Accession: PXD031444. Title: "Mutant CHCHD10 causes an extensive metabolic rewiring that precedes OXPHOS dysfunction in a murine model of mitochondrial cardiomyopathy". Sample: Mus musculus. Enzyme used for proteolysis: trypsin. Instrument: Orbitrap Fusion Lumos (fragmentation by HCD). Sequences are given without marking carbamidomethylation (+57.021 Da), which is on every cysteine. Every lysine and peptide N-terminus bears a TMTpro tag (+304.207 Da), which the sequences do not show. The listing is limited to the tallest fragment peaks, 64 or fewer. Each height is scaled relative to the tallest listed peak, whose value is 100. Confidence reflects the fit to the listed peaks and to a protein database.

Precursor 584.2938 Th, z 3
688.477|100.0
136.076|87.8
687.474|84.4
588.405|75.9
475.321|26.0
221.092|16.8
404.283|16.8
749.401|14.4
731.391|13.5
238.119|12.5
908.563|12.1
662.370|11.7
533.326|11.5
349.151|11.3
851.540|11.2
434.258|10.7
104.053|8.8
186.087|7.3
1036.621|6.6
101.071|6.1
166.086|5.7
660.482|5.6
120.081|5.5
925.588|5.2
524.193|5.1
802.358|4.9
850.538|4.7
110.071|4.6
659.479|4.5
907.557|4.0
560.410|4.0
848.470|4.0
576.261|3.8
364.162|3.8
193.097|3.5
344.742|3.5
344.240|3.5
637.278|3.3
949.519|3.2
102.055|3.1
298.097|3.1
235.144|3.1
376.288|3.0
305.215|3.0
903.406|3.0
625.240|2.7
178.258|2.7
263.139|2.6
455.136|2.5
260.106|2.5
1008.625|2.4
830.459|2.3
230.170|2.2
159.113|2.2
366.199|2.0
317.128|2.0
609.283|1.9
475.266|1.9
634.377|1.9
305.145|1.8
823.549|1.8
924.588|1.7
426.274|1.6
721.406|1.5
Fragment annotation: 166.09 (y(1) +F) | 576.26 (y(4) +HCI) | 802.36 (y(6) +PE) | 903.41 (y(7) +T) | 434.26 (b(1) +E) | 533.33 (b(2) +V) | 662.37 (b(3) +E) | 749.40 (b(4) +S) | 848.47 (b(5) +V) | 949.52 (b(6) +T) | 731.39 (b(4)-18) | 830.46 (b(5)-18) | 634.38 (a(3)) | 721.41 (a(4)) | 102.06 (E immonium) | 110.07 (H immonium) | 120.08 (F immonium) | 305.22 (intact tag)
Peptide call: EVESVTPEHCIF
Confidence in the match: 0.90
Modified residues: only the fixed ones
Share of listed intensity explained: 16%
Bond coverage: 8 of 11
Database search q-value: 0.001
Source protein: Trifunctional enzyme subunit alpha, mitochondrial (Hadha, Q8BMS1)
Protein's organism: Mus musculus
Cleavage: one end was not made by the enzyme
Order not shown by the fragments: P7-E8, H9-I11